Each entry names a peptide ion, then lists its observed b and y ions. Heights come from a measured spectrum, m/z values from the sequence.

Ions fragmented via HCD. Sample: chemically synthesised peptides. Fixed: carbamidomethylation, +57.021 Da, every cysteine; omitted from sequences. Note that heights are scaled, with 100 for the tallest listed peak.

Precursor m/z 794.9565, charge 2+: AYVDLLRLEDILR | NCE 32
175.1190 | 42 [y1]
235.1077 | 21 [b2]
288.2030 | 4 [y2]
334.1761 | 4 [b3]
401.2871 | 100 [y3]
449.2031 | 8 [b4]
457.7745 | 1 [y7^2]
516.3140 | 15 [y4]
562.2871 | 4 [b5]
570.8586 | 77 [y9^2]
594.8166 | 3 [b10^2]
628.3721 | 3 [y10^2]
645.3566 | 4 [y5]
675.3712 | 3 [b6]
677.9062 | 3 [y11^2]
758.4407 | 14 [y6]
759.4379 | 5 [y12^2]
831.4723 | 7 [b7]
944.5564 | 3 [b8]
1073.5990 | 10 [b9]
1188.6259 | 87 [b10]
1301.7100 | 12 [b11]
1414.7941 | 14 [b12]

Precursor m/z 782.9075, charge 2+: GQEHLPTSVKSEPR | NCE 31
175.1190 | 2 [y1]
186.0873 | 2 [b2]
272.1717 | 20 [y2]
315.1299 | 1 [b3]
401.2143 | 1 [y3]
452.1888 | 22 [b4]
488.2463 | 3 [y4]
500.7747 | 2 [y9^2]
557.3168 | 1 [y10^2]
565.2729 | 42 [b5]
616.3413 | 2 [y5]
625.8462 | 7 [y11^2]
662.3256 | 1 [b6]
690.3675 | 5 [y12^2]
715.4097 | 1 [y6]
763.3734 | 1 [b7]
802.4418 | 2 [y7]
903.4894 | 2 [y8]
949.4738 | 1 [b9]
1000.5422 | 100 [y9]
1077.5687 | 1 [b10]
1113.6262 | 12 [y10]
1250.6852 | 3 [y11]
1293.6433 | 6 [b12]
1379.7278 | 1 [y12]

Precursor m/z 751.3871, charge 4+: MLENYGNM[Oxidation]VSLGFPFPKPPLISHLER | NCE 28
175.1190 | 11 [y1]
245.1318 | 40 [b2]
304.1616 | 2 [y2]
321.1719 | 3 [y5^2]
374.1744 | 14 [b3]
417.2456 | 4 [y3]
488.2173 | 10 [b4]
510.9646 | 40 [y13^3]
531.3087 | 38 [y9^2]
554.3045 | 5 [y4]
559.9874 | 12 [y14^3]
578.9945 | 8 [y15^3]
616.6892 | 6 [y16^3]
641.3365 | 7 [y5]
643.8826 | 38 [y11^2]
645.6999 | 9 [y17^3]
651.2807 | 11 [b5]
678.7227 | 5 [y18^3]
717.4168 | 28 [y12^2]
727.7345 | 5 [y19^3]
765.9432 | 100 [y13^2]
784.7559 | 6 [y21^3]
822.3451 | 6 [b7]
839.1104 | 9 [y22^3]
839.4774 | 26 [y14^2]
867.9882 | 66 [y15^2]
877.1247 | 8 [y23^3]
924.5302 | 25 [y16^2]
968.0462 | 51 [y17^2]
969.3805 | 6 [b8]
1017.5804 | 15 [y18^2]
1061.6102 | 21 [y9]
1325.5864 | 4 [b12]

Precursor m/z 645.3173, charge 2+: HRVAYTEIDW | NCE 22
205.0972 | 79 [y1]
294.1673 | 3 [b2]
320.1241 | 60 [y2]
393.2357 | 2 [b3]
429.2169 | 16 [b7^2]
433.2082 | 5 [y3]
464.2728 | 4 [b4]
485.7589 | 22 [b8^2]
543.2723 | 100 [b9^2]
562.2507 | 2 [y4]
663.2985 | 4 [y5]
728.3839 | 5 [b6]
857.4265 | 27 [b7]
970.5105 | 36 [b8]
996.4673 | 2 [y8]

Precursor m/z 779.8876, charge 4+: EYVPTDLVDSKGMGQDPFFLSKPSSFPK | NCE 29
147.1128 | 5 [y1]
244.1656 | 29 [y2]
293.1132 | 100 [b2]
391.2340 | 3 [y3]
392.1816 | 16 [b3]
395.7265 | 2 [y7^2]
495.7846 | 4 [y9^2]
569.3188 | 9 [y10^2]
590.2820 | 3 [b5]
624.3113 | 3 [b11^2]
662.3508 | 32 [y6]
691.3793 | 52 [y12^2]
695.6873 | 10 [y19^3]
734.0296 | 4 [y20^3]
748.8928 | 9 [y13^2]
767.0524 | 6 [y21^3]
790.4457 | 6 [y7]
804.7471 | 7 [y22^3]
841.4329 | 6 [y15^2]
843.0894 | 9 [y23^3]
868.3958 | 8 [b16^2]
876.7720 | 13 [y24^3]
880.4281 | 12 [b24^3]
909.1229 | 83 [y25^3]
935.4638 | 13 [y17^2]
990.5618 | 16 [y9]
999.5113 | 7 [y18^2]
1043.0273 | 7 [y19^2]
1100.5408 | 8 [y20^2]
1137.6302 | 9 [y10]
1150.0750 | 5 [y21^2]
1381.7515 | 8 [y12]